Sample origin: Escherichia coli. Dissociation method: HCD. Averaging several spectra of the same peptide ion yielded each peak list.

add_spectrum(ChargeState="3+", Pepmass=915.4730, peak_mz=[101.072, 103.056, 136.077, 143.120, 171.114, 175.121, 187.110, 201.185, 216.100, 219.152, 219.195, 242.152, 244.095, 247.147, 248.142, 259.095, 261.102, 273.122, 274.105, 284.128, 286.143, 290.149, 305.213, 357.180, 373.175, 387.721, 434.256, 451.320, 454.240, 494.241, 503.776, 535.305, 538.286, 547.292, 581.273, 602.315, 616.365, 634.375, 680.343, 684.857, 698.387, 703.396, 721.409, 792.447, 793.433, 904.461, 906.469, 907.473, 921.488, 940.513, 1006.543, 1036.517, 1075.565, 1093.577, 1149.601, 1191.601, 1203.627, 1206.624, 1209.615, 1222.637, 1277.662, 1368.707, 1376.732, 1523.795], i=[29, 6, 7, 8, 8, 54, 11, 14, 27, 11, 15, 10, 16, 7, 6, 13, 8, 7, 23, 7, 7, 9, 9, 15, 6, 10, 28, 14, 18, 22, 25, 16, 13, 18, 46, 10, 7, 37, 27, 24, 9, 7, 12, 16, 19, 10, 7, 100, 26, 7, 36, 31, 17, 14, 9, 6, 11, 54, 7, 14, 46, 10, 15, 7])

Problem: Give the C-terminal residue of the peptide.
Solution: Arginine, symbol R.

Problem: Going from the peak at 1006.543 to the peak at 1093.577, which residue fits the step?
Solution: The difference is 87.034, which corresponds to serine (S), residue mass 87.032.

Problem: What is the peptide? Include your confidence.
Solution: (itraq8)-ETVSADVSQFVAGLDQLVSGFDR, probability 99%

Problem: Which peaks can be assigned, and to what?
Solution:
175.121	y1 +R
290.149	y2 +D
494.241	y4 +GF
581.273	y5 +S
680.343	y6 +V
793.433	y7 +L
921.488	y8 +Q
1036.517	y9 +D
1149.601	y10 +L
1206.624	y11 +G
1277.662	y12 +A
1376.732	y13 +V
1523.795	y14 +F
434.256	b1 +(itraq8)-E
535.305	b2 +T
634.375	b3 +V
721.409	b4 +S
792.447	b5 +A
907.473	b6 +D
1006.543	b7 +V
1093.577	b8 +S
1368.707	b10 +QF
273.122	y2-NH3
904.461	y8-NH3
616.365	b3-H2O
703.396	b4-H2O
1075.565	b8-H2O
1203.627	b9-H2O
143.120	int VA-CO
171.114	int VA
187.110	int VS
216.100	int SQ
219.152	int FV-CO
242.152	int QL
244.095	int DQ
247.147	int FV
274.105	int SAD
286.143	int ADV
357.180	int LDQ
373.175	int VSAD
101.072	Q immonium
305.213	tag ion

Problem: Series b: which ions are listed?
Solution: b1, b2, b3, b4, b5, b6, b7, b8 and b10.